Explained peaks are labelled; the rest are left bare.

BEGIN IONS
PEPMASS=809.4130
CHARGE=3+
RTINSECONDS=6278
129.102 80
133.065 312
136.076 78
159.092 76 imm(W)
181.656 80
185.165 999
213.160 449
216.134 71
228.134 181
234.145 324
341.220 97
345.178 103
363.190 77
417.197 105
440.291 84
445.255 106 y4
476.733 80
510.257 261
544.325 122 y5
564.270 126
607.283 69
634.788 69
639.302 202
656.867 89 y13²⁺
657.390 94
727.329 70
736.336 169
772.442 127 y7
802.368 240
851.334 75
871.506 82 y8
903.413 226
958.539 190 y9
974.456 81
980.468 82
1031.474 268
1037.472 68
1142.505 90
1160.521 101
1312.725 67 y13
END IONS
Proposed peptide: ESLVSADWPEPSGISVDLVAAQR - 0.90
Mods: none
Calculated mass: 2425.2125 Da
Precursor mass error: +1.9 ppm
Explained intensity: 14%
Protein match: Valine--tRNA ligase (valS, P9WFS9)
Protein positions: 712-734
Measured neutral mass: 2425.217 Da
Stretches of unproven order: E1-E10, P11-I14, D17-L18, A20-R23

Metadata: The origin of the sample is Mycobacterium tuberculosis H37Rv. Enzyme: trypsin. Mass spectrometer used: Orbitrap Eclipse.